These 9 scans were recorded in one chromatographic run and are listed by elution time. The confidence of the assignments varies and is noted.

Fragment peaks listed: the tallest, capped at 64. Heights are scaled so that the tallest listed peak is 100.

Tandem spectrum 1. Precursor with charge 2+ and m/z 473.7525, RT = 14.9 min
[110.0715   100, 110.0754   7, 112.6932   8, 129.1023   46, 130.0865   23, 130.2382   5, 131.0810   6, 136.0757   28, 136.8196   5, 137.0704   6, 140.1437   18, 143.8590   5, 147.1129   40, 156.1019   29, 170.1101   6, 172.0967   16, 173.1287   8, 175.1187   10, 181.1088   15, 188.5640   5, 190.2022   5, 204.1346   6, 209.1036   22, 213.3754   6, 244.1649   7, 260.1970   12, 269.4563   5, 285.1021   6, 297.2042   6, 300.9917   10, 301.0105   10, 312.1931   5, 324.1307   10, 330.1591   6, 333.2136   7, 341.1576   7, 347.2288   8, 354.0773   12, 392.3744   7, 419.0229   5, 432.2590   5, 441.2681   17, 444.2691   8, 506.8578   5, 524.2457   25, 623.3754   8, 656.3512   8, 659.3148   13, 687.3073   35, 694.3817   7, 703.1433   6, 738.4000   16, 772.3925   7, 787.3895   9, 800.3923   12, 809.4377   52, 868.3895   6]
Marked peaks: 110.07 -> H immonium | 129.10 -> y1-H2O | 130.09 -> y1-NH3 | 136.08 -> Y immonium | 147.11 -> y1 | 181.11 -> a2 | 209.10 -> b2 | 260.20 -> y2 | 312.19 -> y4++ | 324.13 -> b3 | 524.25 -> b4 | 623.38 -> y4 | 659.31 -> a5 | 687.31 -> b5 | 738.40 -> y5 | 772.39 -> a6 | 800.39 -> b6 | 809.44 -> y6
Peptide: HADK[+72.0211]YLK
Estimated confidence: 0.90
Bond coverage: 6 of 6
Stretches of unproven order: none

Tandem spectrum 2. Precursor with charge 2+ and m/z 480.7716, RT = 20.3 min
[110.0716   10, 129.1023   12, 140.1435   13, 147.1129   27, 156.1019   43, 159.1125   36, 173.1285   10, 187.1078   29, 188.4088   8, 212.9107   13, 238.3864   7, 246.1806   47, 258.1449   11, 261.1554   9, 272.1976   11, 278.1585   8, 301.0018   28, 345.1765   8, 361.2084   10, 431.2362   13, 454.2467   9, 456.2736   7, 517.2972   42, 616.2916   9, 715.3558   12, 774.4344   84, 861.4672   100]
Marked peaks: 129.10 -> y1-H2O | 147.11 -> y1 | 159.11 -> a2 | 187.11 -> b2 | 246.18 -> y2 | 258.14 -> internal GK[+72.0211] | 345.18 -> internal SGK[+72.0211] | 361.21 -> y3 | 431.24 -> y8++ | 517.30 -> y5 | 715.36 -> b7 | 774.43 -> y7 | 861.47 -> y8
Peptide: VSGK[+72.0211]GVDVK
Estimated confidence: 0.85
Bond coverage: 6 of 8
Stretches of unproven order: G3-K4, G5-V6

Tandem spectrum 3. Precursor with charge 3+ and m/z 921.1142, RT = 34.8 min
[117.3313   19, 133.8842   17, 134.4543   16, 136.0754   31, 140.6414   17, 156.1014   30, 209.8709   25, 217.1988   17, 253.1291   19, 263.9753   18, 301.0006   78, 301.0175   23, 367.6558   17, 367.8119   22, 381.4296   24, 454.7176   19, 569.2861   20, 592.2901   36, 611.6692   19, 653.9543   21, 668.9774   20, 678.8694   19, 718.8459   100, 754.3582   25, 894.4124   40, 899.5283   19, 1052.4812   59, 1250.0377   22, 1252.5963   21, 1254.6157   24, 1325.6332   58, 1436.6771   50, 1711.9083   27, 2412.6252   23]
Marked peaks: 136.08 -> Y immonium | 592.29 -> y6 | 718.85 -> y14++ | 754.36 -> y15++ | 894.41 -> y9 | 1052.48 -> y11 | 1252.60 -> y12 | 1254.62 -> b11 | 1325.63 -> b12 | 1436.68 -> y14
Peptide: QIEQAAHELYAAPSK[+72.0211]SASQSESASAK
Estimated confidence: 0.40

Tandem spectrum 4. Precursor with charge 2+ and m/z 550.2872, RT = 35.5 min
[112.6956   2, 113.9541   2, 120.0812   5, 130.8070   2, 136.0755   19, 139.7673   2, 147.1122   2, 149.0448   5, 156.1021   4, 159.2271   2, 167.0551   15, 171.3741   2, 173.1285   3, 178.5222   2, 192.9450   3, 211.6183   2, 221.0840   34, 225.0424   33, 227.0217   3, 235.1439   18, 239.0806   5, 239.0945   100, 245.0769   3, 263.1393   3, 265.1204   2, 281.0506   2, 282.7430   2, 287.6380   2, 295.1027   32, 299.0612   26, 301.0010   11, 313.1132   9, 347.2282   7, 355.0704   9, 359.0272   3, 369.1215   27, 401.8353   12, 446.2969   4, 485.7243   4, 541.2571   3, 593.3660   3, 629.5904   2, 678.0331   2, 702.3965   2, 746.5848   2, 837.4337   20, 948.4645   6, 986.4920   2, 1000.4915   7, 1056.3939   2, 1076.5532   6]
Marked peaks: 120.08 -> F immonium | 136.08 -> Y immonium | 147.11 -> y1 | 235.14 -> a2 | 263.14 -> b2 | 347.23 -> y2 | 446.30 -> y3 | 593.37 -> y4 | 837.43 -> y6 | 1000.49 -> y7
Peptide: VYDEFVK[+72.0211]K
Estimated confidence: 0.70

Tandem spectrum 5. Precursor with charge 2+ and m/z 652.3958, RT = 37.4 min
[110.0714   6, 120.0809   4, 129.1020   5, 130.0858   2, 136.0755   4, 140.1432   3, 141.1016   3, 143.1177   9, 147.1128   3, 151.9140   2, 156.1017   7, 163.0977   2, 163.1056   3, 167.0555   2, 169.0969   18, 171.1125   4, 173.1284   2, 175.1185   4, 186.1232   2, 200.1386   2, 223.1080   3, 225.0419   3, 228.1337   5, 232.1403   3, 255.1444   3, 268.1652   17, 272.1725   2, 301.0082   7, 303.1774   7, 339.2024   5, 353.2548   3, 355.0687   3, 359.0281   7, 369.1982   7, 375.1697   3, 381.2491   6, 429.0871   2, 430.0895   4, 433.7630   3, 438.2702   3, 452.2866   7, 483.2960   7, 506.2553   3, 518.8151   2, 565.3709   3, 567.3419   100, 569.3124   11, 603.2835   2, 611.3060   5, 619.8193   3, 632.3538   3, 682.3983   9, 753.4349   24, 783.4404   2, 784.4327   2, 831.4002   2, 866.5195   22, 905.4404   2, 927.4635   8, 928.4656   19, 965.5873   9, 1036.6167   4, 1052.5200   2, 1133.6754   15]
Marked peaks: 110.07 -> H immonium | 141.10 -> internal PA-CO | 143.12 -> a2 | 169.10 -> internal PA | 171.11 -> b2 | 175.12 -> y1 | 232.14 -> y2 | 268.17 -> b3 | 339.20 -> b4 | 369.20 -> y3 | 381.25 -> internal PAVL | 433.76 -> y7++ | 438.27 -> b5 | 452.29 -> internal PAVLA | 483.30 -> y8++ | 518.82 -> y9++ | 565.37 -> internal PAVLAI | 567.34 -> y10++ | 569.31 -> y4 | 682.40 -> y5 | 753.43 -> y6 | 866.52 -> y7 | 965.59 -> y8 | 1036.62 -> y9 | 1133.68 -> y10
Peptide: AVPAVLAIK[+72.0211]HGR
Estimated confidence: 0.90
Bond coverage: 10 of 11
Stretches of unproven order: A1-V2

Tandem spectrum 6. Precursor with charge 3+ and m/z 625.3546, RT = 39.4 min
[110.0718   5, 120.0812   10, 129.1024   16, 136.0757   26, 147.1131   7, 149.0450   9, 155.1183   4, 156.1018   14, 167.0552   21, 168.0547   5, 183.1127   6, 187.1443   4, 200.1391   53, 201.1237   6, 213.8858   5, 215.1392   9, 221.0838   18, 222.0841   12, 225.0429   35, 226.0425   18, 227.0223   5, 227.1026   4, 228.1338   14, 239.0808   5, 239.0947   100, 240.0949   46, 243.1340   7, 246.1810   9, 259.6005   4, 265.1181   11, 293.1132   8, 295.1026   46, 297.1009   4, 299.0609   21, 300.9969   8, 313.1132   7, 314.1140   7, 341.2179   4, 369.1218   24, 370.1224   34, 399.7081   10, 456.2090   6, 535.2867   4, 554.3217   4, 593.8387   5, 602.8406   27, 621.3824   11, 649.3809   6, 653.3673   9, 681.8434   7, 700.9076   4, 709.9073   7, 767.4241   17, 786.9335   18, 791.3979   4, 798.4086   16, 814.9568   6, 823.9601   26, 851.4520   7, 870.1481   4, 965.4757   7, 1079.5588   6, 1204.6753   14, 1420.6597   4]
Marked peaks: 110.07 -> H immonium | 200.14 -> a2 | 228.13 -> b2 | 341.22 -> b3 | 456.21 -> internal PTEQ | 554.32 -> y9++ | 593.84 -> y10-H2O++ | 602.84 -> y10++ | 621.38 -> y5 | 653.37 -> y11++ | 700.91 -> y12-H2O++ | 709.91 -> y12++ | 767.42 -> b7 | 814.96 -> y14-H2O++ | 823.96 -> y14++ | 851.45 -> b8-NH3 | 1204.68 -> y10
Peptide: NILDLTPTEQKPIHVR
Estimated confidence: 0.90
Bond coverage: 7 of 15
Stretches of unproven order: N1-I2, T8-K11, P12-R16

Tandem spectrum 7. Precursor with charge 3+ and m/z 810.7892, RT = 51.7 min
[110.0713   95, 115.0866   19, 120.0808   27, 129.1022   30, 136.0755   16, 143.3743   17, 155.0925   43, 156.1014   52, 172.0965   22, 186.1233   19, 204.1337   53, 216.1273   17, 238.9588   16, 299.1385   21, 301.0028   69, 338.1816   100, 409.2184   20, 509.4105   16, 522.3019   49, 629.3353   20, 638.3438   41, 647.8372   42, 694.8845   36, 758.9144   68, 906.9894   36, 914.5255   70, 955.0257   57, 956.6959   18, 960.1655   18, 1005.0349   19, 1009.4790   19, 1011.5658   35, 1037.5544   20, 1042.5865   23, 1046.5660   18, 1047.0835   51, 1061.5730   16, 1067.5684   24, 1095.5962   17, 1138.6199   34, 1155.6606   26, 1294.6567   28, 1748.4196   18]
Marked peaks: 110.07 -> H immonium | 120.08 -> F immonium | 129.10 -> y1-H2O | 186.12 -> y2-H2O | 204.13 -> y2 | 338.18 -> b2 | 409.22 -> b3 | 522.30 -> b4 | 629.34 -> b11-H2O++ | 638.34 -> b11++ | 694.88 -> b12++ | 758.91 -> b13++ | 906.99 -> b16++ | 914.53 -> y9 | 955.03 -> y18++ | 1011.57 -> y19++ | 1042.59 -> y10 | 1047.08 -> y20++ | 1138.62 -> b10 | 1155.66 -> y11
Peptide: HK[+72.0211]ALPTLGFTHLQPAQLTTVGK
Estimated confidence: 0.40

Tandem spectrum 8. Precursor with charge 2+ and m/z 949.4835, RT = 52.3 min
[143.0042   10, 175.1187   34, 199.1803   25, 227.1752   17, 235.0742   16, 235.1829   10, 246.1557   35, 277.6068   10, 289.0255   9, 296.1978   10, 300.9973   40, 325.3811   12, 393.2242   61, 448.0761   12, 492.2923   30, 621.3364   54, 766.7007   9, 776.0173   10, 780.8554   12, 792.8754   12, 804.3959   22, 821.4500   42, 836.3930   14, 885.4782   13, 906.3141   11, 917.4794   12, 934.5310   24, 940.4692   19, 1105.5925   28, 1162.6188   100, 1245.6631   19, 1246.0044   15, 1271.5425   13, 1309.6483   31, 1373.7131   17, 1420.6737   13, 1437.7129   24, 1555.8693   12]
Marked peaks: 175.12 -> y1 | 199.18 -> a2 | 227.18 -> b2 | 246.16 -> y2 | 296.20 -> b3-H2O | 393.22 -> y3 | 492.29 -> y4 | 621.34 -> y5 | 940.47 -> precursor-NH3++
Peptide: LISM[+15.9949]QMGGN[+0.9840]LK[+86.0368]EVFAR via the M+1 peak
Estimated confidence: 0.30
Alternatives: LISM[+15.9949]Q[+0.9840]MGGNLK[+86.0368]EVFAR via the M+1 peak (prob. 0.05)

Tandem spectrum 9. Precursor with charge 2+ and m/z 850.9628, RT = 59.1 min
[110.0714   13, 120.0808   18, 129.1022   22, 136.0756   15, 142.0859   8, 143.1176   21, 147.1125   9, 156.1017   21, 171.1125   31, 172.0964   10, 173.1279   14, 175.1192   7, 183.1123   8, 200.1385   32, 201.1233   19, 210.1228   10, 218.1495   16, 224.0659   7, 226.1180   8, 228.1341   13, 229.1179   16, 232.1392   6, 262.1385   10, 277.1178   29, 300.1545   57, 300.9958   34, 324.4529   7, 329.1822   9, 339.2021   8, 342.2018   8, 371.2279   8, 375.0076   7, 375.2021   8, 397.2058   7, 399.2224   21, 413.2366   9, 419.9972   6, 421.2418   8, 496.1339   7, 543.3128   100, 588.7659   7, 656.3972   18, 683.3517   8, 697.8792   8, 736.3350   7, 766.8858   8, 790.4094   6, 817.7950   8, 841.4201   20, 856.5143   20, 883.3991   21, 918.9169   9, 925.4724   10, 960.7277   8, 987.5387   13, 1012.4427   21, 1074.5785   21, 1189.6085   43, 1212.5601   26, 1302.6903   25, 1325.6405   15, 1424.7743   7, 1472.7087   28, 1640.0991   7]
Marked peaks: 129.10 -> y1-H2O | 143.12 -> a2 | 147.11 -> y1 | 171.11 -> b2 | 200.14 -> y2-H2O | 201.12 -> y2-NH3 | 218.15 -> y2 | 229.12 -> internal VE | 300.15 -> b3 | 329.18 -> y3-H2O | 342.20 -> internal EVL | 371.23 -> a4 | 397.21 -> internal PVEA | 399.22 -> b4 | 543.31 -> y5 | 656.40 -> y6 | 856.51 -> y7 | 1074.58 -> y9 | 1189.61 -> y10 | 1302.69 -> y11
Peptide: AVEVLDSMK[+72.0211]IPVEAK
Estimated confidence: 0.90
Bond coverage: 10 of 14
Stretches of unproven order: A1-V2, S7-M8, P11-E13

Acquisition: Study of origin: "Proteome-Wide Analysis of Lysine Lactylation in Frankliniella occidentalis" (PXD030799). Organism of origin: Frankliniella sp. BIOUG14947-G11. Survey of lysine lactylation across the proteome of the western flower thrips, a vector of plant viruses. Whole thrips proteins were digested and lactylated peptides were enriched with an anti-lactyllysine antibody; there are no experimental groups. Sample details: material: whole insect; extract: anti-lactyllysine immunoaffinity enrichment. The proteins were cleaved with trypsin. Fragment spectra were generated by HCD and measured on Q Exactive HF.